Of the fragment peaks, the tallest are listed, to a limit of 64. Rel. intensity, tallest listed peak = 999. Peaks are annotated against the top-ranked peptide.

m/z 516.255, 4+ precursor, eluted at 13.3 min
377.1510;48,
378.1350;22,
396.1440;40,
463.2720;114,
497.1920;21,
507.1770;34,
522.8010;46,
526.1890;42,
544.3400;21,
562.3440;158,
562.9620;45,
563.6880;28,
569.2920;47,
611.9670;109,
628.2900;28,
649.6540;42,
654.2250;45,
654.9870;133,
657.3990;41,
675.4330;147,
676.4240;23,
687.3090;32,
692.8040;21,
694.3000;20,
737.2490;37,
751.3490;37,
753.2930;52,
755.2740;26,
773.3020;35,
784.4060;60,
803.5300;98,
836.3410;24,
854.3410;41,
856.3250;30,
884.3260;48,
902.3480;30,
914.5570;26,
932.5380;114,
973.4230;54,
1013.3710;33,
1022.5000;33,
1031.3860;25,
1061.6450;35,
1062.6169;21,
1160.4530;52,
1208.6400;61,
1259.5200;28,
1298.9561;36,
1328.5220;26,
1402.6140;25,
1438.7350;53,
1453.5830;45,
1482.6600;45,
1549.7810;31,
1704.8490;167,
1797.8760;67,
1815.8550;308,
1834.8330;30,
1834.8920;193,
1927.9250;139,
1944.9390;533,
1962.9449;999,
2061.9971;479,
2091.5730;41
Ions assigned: 463.27 = y4; 562.34 = y5 +V; 675.43 = y6 +L; 803.53 = y7 +K; 932.54 = y8 +E; 1061.65 = y9 +E; 1208.64 = y10 +F; 1438.74 = y12 +ET; 784.41 = y13(2+) +E; 1704.85 = y14 +H; 611.97 = y15(3+) +E; 1962.94 = y16 +E; 654.99 = y16(3+); 753.29 = b6; 377.15 = b6(2+); 854.34 = b7 +T; 1259.52 = b10 +FEE; 694.30 = b11(2+) +K; 544.34 = y5-18; 657.40 = y6-18; 914.56 = y8-18; 522.80 = y9-17(2+); 1549.78 = y13-18; 1815.86 = y15-18; 1944.94 = y16-18; 836.34 = b7-18; 1482.66 = b12-18; 2062.00 = precursor; 378.14 = int EEH-18; 396.14 = int EEH; 497.19 = int HEET
Peptide call: VEEHEETFEEKLVSTKK (prob. 0.99)
Formula: C90H144N22O33
Theoretical neutral mass: 2061.0266 Da
Bonds covered: 13 of 16
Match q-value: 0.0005
Taxon: Rattus norvegicus
Residues the ladder does not order: S14-K17

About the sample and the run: organism=Rattus norvegicus. Fast-scan cyclic voltammetry at carbon microelectrodes was used to co-detect dopamine and met-enkephalin release in rat striatal slices under electrical stimulation of varying parameters. Peptides released from slices were captured on C18 microbeads and analysed by mass spectrometry to validate the enkephalin signals. Sample details: material: striatal slice releasate; extract: C18 microbead capture. No digest: the peptides were measured without adding a protease. Data were collected on timsTOF Pro 2.